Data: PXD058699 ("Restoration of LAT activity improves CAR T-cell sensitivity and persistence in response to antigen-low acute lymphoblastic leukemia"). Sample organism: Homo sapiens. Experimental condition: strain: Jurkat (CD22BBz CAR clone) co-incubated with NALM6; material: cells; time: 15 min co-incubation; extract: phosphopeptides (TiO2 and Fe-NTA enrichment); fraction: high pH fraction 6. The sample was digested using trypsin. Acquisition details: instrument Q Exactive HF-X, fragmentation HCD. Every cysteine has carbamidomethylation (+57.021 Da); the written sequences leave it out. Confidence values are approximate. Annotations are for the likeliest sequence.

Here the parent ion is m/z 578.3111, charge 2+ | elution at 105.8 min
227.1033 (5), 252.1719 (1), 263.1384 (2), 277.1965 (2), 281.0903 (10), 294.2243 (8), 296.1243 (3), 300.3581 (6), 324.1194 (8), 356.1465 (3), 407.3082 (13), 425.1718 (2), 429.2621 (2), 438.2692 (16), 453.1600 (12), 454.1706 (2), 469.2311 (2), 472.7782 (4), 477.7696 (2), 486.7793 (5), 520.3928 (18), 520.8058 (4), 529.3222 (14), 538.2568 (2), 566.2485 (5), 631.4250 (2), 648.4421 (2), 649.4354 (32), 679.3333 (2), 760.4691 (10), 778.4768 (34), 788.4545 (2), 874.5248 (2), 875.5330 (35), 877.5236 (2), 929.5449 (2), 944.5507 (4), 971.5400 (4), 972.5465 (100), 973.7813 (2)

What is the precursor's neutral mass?
1154.608 Da, i.e. (m/z − 1.00728) × 2.

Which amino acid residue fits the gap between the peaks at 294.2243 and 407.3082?
The peaks are 113.0839 apart, matching leucine or isoleucine (L/I) with residue mass 113.0841.

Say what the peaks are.
294.22 (y(2)) | 407.31 (y(3)) | 520.39 (y(4)) | 649.44 (y(5)) | 778.48 (y(6)) | 875.53 (y(7)) | 438.27 (y(7)++) | 281.09 (b(2)) | 277.20 (y(2)-NH3) | 631.43 (y(5)-H2O) | 760.47 (y(6)-H2O) | 429.26 (y(7)-H2O++) | 944.55 (y(8)-H3PO4) | 472.78 (y(8)-H3PO4++) | 538.26 (b(5)-H3PO4) | 529.32 (p-H3PO4++) | 227.10 (int(PE)) | 356.15 (int(PEE)) | 469.23 (int(PEEL))

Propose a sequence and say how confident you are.
LS(ph)PEELLLR(+6), 0.99

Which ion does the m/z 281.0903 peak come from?
Identity of m/z 281.0903: b(2) - the first 2 residues (LS), charge 1+.